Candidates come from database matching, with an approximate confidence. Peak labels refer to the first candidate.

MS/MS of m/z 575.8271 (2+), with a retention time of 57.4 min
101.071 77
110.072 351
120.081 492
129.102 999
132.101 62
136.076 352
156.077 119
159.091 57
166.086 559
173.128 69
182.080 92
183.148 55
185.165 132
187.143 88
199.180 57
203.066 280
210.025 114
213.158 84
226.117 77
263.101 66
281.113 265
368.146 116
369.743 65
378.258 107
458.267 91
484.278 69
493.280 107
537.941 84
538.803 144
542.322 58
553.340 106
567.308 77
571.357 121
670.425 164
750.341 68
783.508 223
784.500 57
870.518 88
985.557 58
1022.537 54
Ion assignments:
y(1) +F 166.086
y(2) +D 281.113
y(3) +S 368.146
y(9) 1022.537
b(4) 458.267
b(5) +I 571.357
b(6) +V 670.425
b(7) +I 783.508
b(9) +SD 985.557
b(9)^2 493.280
y(2)-H2O 263.101
b(2)-NH3 226.117
b(5)-H2O 553.340
b(9)-H2O^2 484.278
precursor-NH3^2 567.308
int(IV-CO) 185.165
int(SD) 203.066
int(IV) 213.158
Imm-F 120.081
Interpretation: KNSKIVISDF
Probability: 0.99
Mods: none
Monoisotopic mass: 1149.6394 Da
Mass error: +0.2 ppm
Intensity explained: 50%
Bond coverage: 7 of 9
From protein: CaM kinase-like vesicle-associated protein (CAMKV, Q8NCB2)

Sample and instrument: The biological material was derived from Homo sapiens. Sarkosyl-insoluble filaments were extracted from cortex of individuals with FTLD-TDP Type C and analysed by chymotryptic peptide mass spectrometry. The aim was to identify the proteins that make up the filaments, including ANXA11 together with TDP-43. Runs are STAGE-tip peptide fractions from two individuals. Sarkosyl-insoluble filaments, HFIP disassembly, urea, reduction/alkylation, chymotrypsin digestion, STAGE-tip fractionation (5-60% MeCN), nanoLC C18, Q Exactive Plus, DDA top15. Enzyme: chymotrypsin. Precursors were fragmented using HCD; instrument: Q Exactive Plus.